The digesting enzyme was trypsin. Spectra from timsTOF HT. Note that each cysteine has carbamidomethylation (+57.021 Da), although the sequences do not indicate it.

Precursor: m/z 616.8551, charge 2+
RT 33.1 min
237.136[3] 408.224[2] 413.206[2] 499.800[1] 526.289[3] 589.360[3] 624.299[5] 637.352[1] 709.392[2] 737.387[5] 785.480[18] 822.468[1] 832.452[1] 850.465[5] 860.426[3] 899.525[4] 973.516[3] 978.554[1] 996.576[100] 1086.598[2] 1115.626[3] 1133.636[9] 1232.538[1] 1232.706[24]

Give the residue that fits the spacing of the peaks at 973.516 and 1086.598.
The gap amounts to 113.082; the matching residue is leucine or isoleucine (L/I) at residue mass 113.084.

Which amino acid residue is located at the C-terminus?
Lysine, written K.

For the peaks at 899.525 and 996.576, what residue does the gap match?
Gap: 97.051 | Match: proline (P) | Residue mass: 97.053

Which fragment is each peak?
- 589.36: y5
- 785.48: y7 +PV
- 899.53: y8 +N
- 996.58: y9 +P
- 1133.64: y10 +H
- 237.14: b2 +VH
- 860.43: b8
- 973.52: b9 +I
- 1086.60: b10 +L
- 1115.63: y10-18
- 1232.71: precursor
- 408.22: internal PNPV
- 413.21: internal PVTD
- 526.29: internal PVTDI
- 624.30: internal PNPVTD

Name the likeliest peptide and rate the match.
VHPNPVTDILK
P(correct): 0.99
Alternative assignments: none close

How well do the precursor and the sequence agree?
Error +2.6 ppm vs. calculated m/z 616.8535.